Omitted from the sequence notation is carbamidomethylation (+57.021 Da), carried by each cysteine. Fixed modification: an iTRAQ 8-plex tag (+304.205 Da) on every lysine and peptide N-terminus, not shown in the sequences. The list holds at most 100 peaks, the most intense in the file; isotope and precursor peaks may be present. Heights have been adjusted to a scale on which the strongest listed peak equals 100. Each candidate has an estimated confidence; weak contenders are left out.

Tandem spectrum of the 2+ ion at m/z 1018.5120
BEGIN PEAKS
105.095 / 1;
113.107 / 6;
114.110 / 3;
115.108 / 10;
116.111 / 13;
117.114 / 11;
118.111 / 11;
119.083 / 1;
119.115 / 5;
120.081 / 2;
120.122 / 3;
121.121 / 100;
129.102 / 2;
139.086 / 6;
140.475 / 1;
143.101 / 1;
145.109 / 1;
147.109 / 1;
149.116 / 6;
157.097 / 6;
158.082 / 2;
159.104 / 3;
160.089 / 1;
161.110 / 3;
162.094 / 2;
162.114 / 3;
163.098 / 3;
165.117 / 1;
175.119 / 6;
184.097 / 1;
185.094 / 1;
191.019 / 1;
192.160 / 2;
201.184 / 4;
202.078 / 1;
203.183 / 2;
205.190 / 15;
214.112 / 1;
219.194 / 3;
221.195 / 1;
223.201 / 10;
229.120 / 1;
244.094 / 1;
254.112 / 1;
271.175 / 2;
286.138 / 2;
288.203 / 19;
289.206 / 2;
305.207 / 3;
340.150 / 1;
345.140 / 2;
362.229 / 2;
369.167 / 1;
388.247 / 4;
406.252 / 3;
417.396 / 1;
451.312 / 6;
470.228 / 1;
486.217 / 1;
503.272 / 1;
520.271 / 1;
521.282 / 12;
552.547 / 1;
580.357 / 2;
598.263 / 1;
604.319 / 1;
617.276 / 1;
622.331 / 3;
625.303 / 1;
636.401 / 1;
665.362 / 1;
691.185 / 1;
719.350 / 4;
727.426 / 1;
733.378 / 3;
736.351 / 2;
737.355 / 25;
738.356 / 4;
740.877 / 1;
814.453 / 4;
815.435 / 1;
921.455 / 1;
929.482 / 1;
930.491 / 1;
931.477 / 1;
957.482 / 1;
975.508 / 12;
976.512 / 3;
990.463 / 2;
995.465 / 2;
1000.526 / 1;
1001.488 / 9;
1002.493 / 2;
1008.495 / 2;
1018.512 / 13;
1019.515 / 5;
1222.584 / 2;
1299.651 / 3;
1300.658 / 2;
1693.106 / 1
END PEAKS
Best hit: TDTDPSSVDSFEK, 99%
Modified residues: only the fixed ones
Calculated mass: 2035.0207 Da
Precursor mass error: -5.5 ppm
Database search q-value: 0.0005
Protein match: Pyridine nucleotide-disulfide oxidoreductase domain-containing protein 1 (PTTT1_LOCUS9729, A0A8J9TG59)
Measured neutral mass: 2035.009 Da
Stretches of unproven order: P5-S6
Fragment assignments:
113.11 → tag reporter
114.11 → tag reporter
115.11 → tag reporter
116.11 → tag reporter
117.11 → tag reporter
118.11 → tag reporter
119.12 → tag reporter
120.12 → tag reporter
121.12 → tag reporter
406.25 → b1
451.31 → y1
486.22 → internal PSSVD
503.27 → b2-H2O
521.28 → b2
580.36 → y2
604.32 → b3-H2O
622.33 → b3
719.35 → b4-H2O
727.43 → y3
737.36 → b4
738.36 → b4 13C
814.45 → y4
921.46 → b6
929.48 → y5
930.49 → y5 13C
990.46 → b7-H2O
1008.50 → b7
1018.51 → p++
1222.58 → b9
1299.65 → y9
1300.66 → y9 13C

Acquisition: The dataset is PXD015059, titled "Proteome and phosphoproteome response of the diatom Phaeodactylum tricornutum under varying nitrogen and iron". The sample was obtained from Phaeodactylum tricornutum. Recorded for this sample: material: cells. Digestion: trypsin. Instrument | LTQ Orbitrap Velos.